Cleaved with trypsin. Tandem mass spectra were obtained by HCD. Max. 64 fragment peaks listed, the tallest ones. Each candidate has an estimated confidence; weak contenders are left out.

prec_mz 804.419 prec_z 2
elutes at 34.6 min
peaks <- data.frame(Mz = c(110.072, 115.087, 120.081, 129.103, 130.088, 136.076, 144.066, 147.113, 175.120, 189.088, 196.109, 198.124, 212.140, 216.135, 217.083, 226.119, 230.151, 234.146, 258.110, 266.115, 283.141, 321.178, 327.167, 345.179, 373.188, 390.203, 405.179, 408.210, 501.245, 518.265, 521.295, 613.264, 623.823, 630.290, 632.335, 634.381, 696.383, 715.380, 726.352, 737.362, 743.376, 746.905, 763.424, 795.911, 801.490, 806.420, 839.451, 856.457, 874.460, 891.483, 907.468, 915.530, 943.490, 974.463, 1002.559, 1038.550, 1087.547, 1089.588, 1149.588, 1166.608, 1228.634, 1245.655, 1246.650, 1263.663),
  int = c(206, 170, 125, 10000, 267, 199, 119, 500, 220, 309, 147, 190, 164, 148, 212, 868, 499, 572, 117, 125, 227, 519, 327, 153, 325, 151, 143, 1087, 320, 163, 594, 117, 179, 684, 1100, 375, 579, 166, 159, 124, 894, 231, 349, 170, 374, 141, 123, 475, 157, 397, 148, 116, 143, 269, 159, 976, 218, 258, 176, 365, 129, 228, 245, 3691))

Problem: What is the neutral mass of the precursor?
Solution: Neutral mass: 1606.823 Da; formula: (m/z − 1.00728) × 2.

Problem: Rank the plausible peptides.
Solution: DTKPQFQEIISSSK [99%]

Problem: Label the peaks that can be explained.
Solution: {"y1-H2O": 129.10, "y11": 1263.66, "y11^2+": 632.34, "y4": 408.21, "y9": 1038.55, "internal PQFQEI": 743.38, "internal PQ": 226.12, "internal PQFQE": 630.29, "y5": 521.30, "y12^2+": 696.38, "y2": 234.15, "y3": 321.18, "y1": 147.11, "internal TK": 230.15, "y8": 891.48, "y6": 634.38, "y10": 1166.61, "y7": 763.42, "b3-H2O": 327.17, "internal PQF": 373.19, "internal PQFQ": 501.25, "a2": 189.09, "b8": 974.46, "y1-NH3": 130.09, "y11-H2O iso1": 1246.65, "y13^2+": 746.91, "y11-H2O": 1245.66, "b9": 1087.55, "b2": 217.08, "internal PQ-CO": 198.12, "y11-NH3^2+": 623.82, "y10-NH3": 1149.59, "parent-NH3^2+": 795.91, "internal TK-H2O": 212.14, "internal FQEI": 518.27, "y8-NH3": 874.46, "b3": 345.18, "y4-H2O": 390.20, "y2-H2O": 216.14, "internal FQE": 405.18, "F immonium": 120.08, "internal QE": 258.11}

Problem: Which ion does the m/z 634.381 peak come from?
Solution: mz=634.381; ion=y6; description=the last 6 residues (IISSSK), charge 1+

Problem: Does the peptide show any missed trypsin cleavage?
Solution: No.

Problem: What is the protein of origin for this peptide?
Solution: ATP synthase subunit alpha, chloroplastic (atpA, P12112), residues 467 to 480 (other genes whose proteins hold it: 5).